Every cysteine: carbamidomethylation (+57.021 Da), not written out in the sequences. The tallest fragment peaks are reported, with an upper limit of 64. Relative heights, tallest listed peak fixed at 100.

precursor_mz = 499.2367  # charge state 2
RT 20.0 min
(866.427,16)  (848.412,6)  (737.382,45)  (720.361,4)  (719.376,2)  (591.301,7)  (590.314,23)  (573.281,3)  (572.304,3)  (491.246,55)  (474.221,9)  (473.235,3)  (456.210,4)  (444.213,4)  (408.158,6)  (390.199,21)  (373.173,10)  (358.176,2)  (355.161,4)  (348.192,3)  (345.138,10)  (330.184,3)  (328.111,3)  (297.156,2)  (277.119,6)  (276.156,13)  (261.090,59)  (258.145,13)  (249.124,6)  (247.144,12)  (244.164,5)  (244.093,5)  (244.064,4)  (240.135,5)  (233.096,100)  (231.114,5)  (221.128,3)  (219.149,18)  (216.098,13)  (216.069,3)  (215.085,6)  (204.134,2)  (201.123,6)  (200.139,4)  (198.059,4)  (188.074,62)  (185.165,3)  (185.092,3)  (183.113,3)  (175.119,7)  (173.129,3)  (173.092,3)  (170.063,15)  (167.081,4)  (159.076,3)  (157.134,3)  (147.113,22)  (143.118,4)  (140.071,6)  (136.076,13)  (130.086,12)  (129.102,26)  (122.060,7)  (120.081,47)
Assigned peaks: y(1)+ = 147.113, y(2)+ = 276.156, y(3)+ = 390.199, y(4)+ = 491.246, y(5)+ = 590.314, y(6)+ = 737.382, y(7)+ = 866.427, b(2)+ = 261.090, b(3)+ = 408.158, y(1)-H2O+ = 129.102, y(1)-NH3+ = 130.086, y(2)-H2O+ = 258.145, y(3)-NH3+ = 373.173, y(4)-H2O+ = 473.235, y(4)-NH3+ = 474.221, y(5)-H2O+ = 572.304, y(6)-H2O+ = 719.376, y(6)-NH3+ = 720.361, y(7)-H2O+ = 848.412, a(2)+ = 233.096, internal VT-CO = 173.129, internal VT-H2O = 183.113, internal VT = 201.123, internal TN = 216.098, internal FV-CO = 219.149, internal NE = 244.093, internal FV = 247.144, internal EF-CO = 249.124, internal EF = 277.119, internal FVT-H2O = 330.184, internal TNE = 345.138, internal FVT = 348.192, Imm-F = 120.081
Putative peptide: MEFVTNEK, probability 0.99
Chemical formula: C43H68N10O15S; Theoretical neutral mass: 996.4586 Da; Precursor mass error: +0.2 ppm; Explained intensity: 74%; Bond coverage: 7 of 7; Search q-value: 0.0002

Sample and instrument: Proteolysis: trypsin. Measured on Q Exactive HF (HCD).